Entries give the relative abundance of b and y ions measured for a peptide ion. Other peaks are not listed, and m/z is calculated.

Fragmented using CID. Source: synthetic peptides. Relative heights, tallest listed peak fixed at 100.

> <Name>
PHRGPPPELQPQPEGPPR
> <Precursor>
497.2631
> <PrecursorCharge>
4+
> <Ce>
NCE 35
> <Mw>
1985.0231
| m/z (Th) | int % | Ion |
| --- | --- | --- |
| 445.570 | 100 | b12+++ |
| 652.341 | 67 | y6 |
| 667.852 | 65 | b12++ |
| 326.674 | 60 | y6++ |
| 555.289 | 55 | y5 |
| 555.296 | 55 | b10++ |
| 439.230 | 18 | y8++ |
| 426.246 | 8 | y4 |
| 370.533 | 5 | b10+++ |
| 520.935 | 4 | b14+++ |
| 327.847 | 4 | b9+++ |
| 539.943 | 4 | b15+++ |
| 491.267 | 3 | b9++ |
| 402.884 | 2 | b11+++ |
| 369.224 | 2 | y3 |
| 603.823 | 1 | b11++ |
| 434.725 | 1 | b8++ |
| 780.900 | 1 | b14++ |
| 272.172 | 1 | y2 |
| 877.453 | 1 | y8 |
| 604.644 | 1 | b17+++ |
| 559.801 | 1 | y10++ |
| 185.116 | 1 | y3++ |
| 448.242 | 1 | b4 |
| 624.323 | 1 | y11++ |
| 213.627 | 1 | y4++ |
| 809.410 | 1 | b15++ |
| 235.119 | 1 | b2 |
| 273.151 | 1 | b5++ |
| 321.677 | 1 | b6++ |
| 672.849 | 1 | y12++ |
| 642.347 | 1 | b6 |
| 175.119 | 1 | y1 |
| 721.375 | 1 | y13++ |
| 290.152 | 1 | b8+++ |
| 391.220 | 1 | b3 |
| 278.148 | 1 | y5++ |
| 196.114 | 1 | b3++ |
| 503.259 | 1 | y9++ |
| 1109.585 | 1 | b10 |
| 769.902 | 1 | y14++ |
| 1005.511 | 1 | y9 |
| 214.787 | 1 | b6+++ |
| 584.644 | 1 | y16+++ |
| 981.526 | 1 | b9 |
| 716.378 | 1 | b13++ |
| 944.992 | 1 | y17++ |
| 798.412 | 1 | y15++ |

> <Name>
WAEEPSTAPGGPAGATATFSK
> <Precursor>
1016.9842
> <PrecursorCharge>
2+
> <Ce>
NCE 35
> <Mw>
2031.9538
| m/z (Th) | int % | Ion |
| --- | --- | --- |
| 1161.590 | 100 | y13 |
| 1517.759 | 32 | y17 |
| 872.378 | 31 | b8 |
| 1232.627 | 15 | y14 |
| 759.383 | 14 | y17++ |
| 516.209 | 6 | b4 |
| 950.494 | 6 | y10 |
| 654.346 | 4 | y6 |
| 801.341 | 4 | b7 |
| 823.905 | 4 | y18++ |
| 1333.675 | 4 | y15 |
| 782.404 | 4 | y8 |
| 725.383 | 3 | y7 |
| 1064.537 | 3 | y12 |
| 1646.802 | 3 | y18 |
| 888.426 | 3 | y19++ |
| 1420.707 | 2 | y16 |
| 1551.707 | 2 | b17 |
| 1652.755 | 2 | b18 |
| 553.298 | 2 | y5 |
| 387.166 | 2 | b3 |
| 1379.623 | 2 | b15 |
| 482.261 | 2 | y4 |
| 1083.474 | 2 | b11 |
| 1799.823 | 2 | b19 |
| 1251.564 | 1 | b13 |
| 1480.670 | 1 | b16 |
| 381.213 | 1 | y3 |
| 1308.585 | 1 | b14 |
| 504.261 | 1 | y11++ |
| 581.299 | 1 | y13++ |
| 969.431 | 1 | b9 |
| 853.441 | 1 | y9 |
| 700.294 | 1 | b6 |
| 1775.845 | 1 | y19 |
| 1026.453 | 1 | b10 |
| 710.857 | 1 | y16++ |
| 613.262 | 1 | b5 |
| 667.341 | 1 | y15++ |

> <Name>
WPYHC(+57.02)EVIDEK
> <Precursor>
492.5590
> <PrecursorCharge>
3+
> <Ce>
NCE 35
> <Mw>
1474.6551
| m/z (Th) | int % | Ion |
| --- | --- | --- |
| 600.761 | 100 | b9++ |
| 645.295 | 68 | y10++ |
| 276.155 | 62 | y2 |
| 504.266 | 26 | y4 |
| 665.282 | 15 | b10++ |
| 446.708 | 14 | y7++ |
| 515.237 | 13 | y8++ |
| 596.769 | 13 | y9++ |
| 603.335 | 12 | y5 |
| 486.705 | 12 | b7++ |
| 391.182 | 8 | y3 |
| 437.171 | 6 | b6++ |
| 584.262 | 4 | b4 |
| 543.247 | 4 | b8++ |
| 284.139 | 3 | b2 |
| 252.637 | 3 | y4++ |
| 972.403 | 3 | b7 |
| 732.377 | 2 | y6 |
| 892.408 | 2 | y7 |
| 302.171 | 2 | y5++ |
| 873.335 | 1 | b6 |
| 147.113 | 1 | y1 |
| 372.650 | 1 | b5++ |
| 1029.467 | 1 | y8 |
| 292.634 | 1 | b4++ |
| 744.292 | 1 | b5 |
| 1085.487 | 1 | b8 |
| 1200.514 | 1 | b9 |
| 196.095 | 1 | y3++ |
| 1192.530 | 1 | y9 |

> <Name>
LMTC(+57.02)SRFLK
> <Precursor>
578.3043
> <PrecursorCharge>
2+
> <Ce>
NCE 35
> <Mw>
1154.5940
| m/z (Th) | int % | Ion |
| --- | --- | --- |
| 911.477 | 100 | y7 |
| 1009.496 | 68 | b8 |
| 521.762 | 64 | y8++ |
| 456.242 | 58 | y7++ |
| 563.366 | 32 | y4 |
| 810.429 | 31 | y6 |
| 650.398 | 20 | y5 |
| 896.412 | 19 | b7 |
| 505.252 | 16 | b8++ |
| 749.343 | 13 | b6 |
| 245.132 | 10 | b2 |
| 260.197 | 8 | y2 |
| 448.710 | 8 | b7++ |
| 506.210 | 7 | b4 |
| 407.265 | 7 | y3 |
| 346.180 | 5 | b3 |
| 405.718 | 5 | y6++ |
| 375.175 | 5 | b6++ |
| 1042.517 | 4 | y8 |
| 282.187 | 1 | y4++ |

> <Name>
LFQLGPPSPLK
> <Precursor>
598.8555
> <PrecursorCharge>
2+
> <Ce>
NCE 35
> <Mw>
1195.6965
| m/z (Th) | int % | Ion |
| --- | --- | --- |
| 695.409 | 100 | y7 |
| 638.387 | 86 | y6 |
| 559.324 | 42 | b5 |
| 808.493 | 40 | y8 |
| 389.218 | 40 | b3 |
| 502.302 | 30 | b4 |
| 936.551 | 25 | y9 |
| 468.779 | 22 | y9++ |
| 542.313 | 21 | y10++ |
| 357.250 | 12 | y3 |
| 840.461 | 11 | b8 |
| 1050.598 | 10 | b10 |
| 261.160 | 9 | b2 |
| 937.514 | 6 | b9 |
| 541.334 | 5 | y5 |
| 444.282 | 4 | y4 |
| 753.429 | 2 | b7 |
| 348.208 | 2 | y7++ |
| 319.697 | 2 | y6++ |
| 656.377 | 1 | b6 |
| 1083.620 | 1 | y10 |
| 260.197 | 1 | y2 |
| 271.171 | 1 | y5++ |
| 404.750 | 1 | y8++ |

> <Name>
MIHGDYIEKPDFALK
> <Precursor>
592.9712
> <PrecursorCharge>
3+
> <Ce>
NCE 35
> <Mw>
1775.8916
| m/z (Th) | int % | Ion |
| --- | --- | --- |
| 766.891 | 100 | y13++ |
| 698.361 | 52 | y12++ |
| 690.382 | 25 | y6 |
| 612.337 | 14 | y10++ |
| 823.433 | 11 | y14++ |
| 959.429 | 11 | b8 |
| 478.302 | 10 | y4 |
| 382.191 | 10 | b3 |
| 650.306 | 9 | b11++ |
| 815.900 | 8 | b14++ |
| 830.387 | 5 | b7 |
| 554.239 | 5 | b5 |
| 717.302 | 4 | b6 |
| 947.520 | 4 | y8 |
| 818.477 | 4 | y7 |
| 759.358 | 3 | b13++ |
| 409.742 | 3 | y7++ |
| 245.132 | 3 | b2 |
| 669.851 | 2 | y11++ |
| 345.695 | 2 | y6++ |
| 544.266 | 2 | b9++ |
| 474.263 | 1 | y8++ |
| 530.805 | 1 | y9++ |
| 1087.524 | 1 | b9 |
| 260.197 | 1 | y2 |
| 723.840 | 1 | b12++ |
| 1223.667 | 1 | y10 |
| 1060.604 | 1 | y9 |
| 331.234 | 1 | y3 |
| 480.218 | 1 | b8++ |
| 439.212 | 1 | b4 |
| 1338.694 | 1 | y11 |
| 1395.715 | 1 | y12 |
| 415.697 | 1 | b7++ |
| 359.155 | 1 | b6++ |
| 1299.604 | 1 | b11 |
| 1184.577 | 1 | b10 |
| 297.168 | 1 | y5++ |
| 1517.709 | 1 | b13 |
| 220.110 | 1 | b4++ |
| 277.623 | 1 | b5++ |